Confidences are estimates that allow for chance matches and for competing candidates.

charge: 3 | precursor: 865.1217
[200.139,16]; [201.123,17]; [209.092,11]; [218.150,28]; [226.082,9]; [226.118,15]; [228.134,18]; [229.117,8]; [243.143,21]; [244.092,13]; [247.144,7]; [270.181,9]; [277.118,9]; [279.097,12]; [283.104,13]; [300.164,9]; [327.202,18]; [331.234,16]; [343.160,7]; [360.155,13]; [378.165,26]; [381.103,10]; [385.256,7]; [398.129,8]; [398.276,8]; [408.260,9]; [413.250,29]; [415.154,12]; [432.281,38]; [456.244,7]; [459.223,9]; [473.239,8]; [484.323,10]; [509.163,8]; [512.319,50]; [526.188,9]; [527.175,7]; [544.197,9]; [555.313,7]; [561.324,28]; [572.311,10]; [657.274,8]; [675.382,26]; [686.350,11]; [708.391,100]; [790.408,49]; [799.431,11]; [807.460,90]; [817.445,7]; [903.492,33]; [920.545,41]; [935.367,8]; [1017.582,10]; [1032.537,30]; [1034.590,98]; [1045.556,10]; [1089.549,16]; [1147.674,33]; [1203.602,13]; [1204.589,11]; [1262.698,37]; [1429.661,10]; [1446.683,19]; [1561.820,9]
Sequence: NKGLVYDIEGNQDINLVFETIAK, 0.99
Modifications: none
Calculated monoisotopic mass: 2592.3435 Da
Explained intensity: 83%
Cleavages seen: 20 of 22
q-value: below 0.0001
Order taken from the database: N1-K2, A22-K23
Ion assignments:
200.139 y2-H2O
201.123 y2-NH3
218.150 y2
226.118 b2-NH3
228.134 int(IN)
229.117 int(DI)
243.143 b2
244.092 int(QD)
247.144 int(VF)
270.181 int(GLV)
277.118 int(FE)
279.097 int(YD)
300.164 b3
327.202 int(NLV)
331.234 y3
343.160 int(DIN)
378.165 int(VYD)
385.256 a4
398.276 int(KGLV)
413.250 b4
415.154 int(GNQD)
432.281 y4
456.244 int(DINL)
484.323 a5
512.319 b5
561.324 y5
675.382 b6
708.391 y6
790.408 b7
807.460 y7
903.492 b8
920.545 y8
1032.537 b9
1034.590 y9
1089.549 b10
1147.674 y10
1203.602 b11
1262.698 y11
1429.661 b13-NH3
1446.683 b13
1561.820 y14

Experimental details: This one is from Streptococcus mutans serotype C. Proteins were proteolysed with trypsin. The instrument used was Q Exactive HF.